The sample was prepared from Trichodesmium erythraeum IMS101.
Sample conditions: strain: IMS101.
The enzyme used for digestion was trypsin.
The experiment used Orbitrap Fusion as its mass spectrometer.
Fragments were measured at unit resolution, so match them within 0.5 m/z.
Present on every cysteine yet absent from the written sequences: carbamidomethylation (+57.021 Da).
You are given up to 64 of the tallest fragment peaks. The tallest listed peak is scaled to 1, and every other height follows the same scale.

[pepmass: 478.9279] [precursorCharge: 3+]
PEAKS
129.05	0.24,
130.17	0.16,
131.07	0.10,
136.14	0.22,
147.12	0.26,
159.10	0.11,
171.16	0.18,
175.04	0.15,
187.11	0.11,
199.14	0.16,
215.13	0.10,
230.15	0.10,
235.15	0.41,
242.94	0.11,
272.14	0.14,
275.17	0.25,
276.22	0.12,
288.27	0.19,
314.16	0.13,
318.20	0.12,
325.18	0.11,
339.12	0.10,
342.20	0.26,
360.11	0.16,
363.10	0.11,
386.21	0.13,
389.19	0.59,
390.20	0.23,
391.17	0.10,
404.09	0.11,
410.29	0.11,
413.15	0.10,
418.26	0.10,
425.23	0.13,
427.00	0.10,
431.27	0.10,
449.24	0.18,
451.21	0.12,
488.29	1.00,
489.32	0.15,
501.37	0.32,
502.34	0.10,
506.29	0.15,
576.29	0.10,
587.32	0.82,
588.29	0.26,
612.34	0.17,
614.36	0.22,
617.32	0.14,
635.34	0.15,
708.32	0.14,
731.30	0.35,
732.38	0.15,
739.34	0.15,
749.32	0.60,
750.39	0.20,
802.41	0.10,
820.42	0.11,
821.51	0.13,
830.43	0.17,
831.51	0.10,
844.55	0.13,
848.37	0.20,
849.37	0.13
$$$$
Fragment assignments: y1 +K = 147.12, y3 +GA = 275.17, y5 +GG = 389.19, y6 +V = 488.29, y7 +V = 587.32, b2 +HP = 235.15, b4 +TL = 449.24, b5 +G = 506.29, b6 +E = 635.34, b7 +N = 749.32, b8 +V = 848.37, y1-H2O = 129.05, y4-H2O = 314.16, b4-H2O = 431.27, b6-H2O = 617.32, b7-H2O = 731.30, b8-H2O = 830.43, b6²⁺ or b3-H2O = 318.20, y6 13C = 489.32, y7 13C = 588.29, b7-H2O 13C = 732.38, b7 13C = 750.39, b8-H2O 13C = 831.51, b8 13C = 849.37
Leading candidate: HPTLGENVVVGGGAK - very strong
Modified residues: none | Elemental formula: C62H103N19O20 | Explained intensity: 55% | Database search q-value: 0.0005 | Source protein: Serine acetyltransferase (Tery_3017, Q110A2) | Residues: 117-131 | Species: Trichodesmium erythraeum | Observed mass: 1433.762 Da | Order taken from the database: H1-P2, T3-L4, G13-A14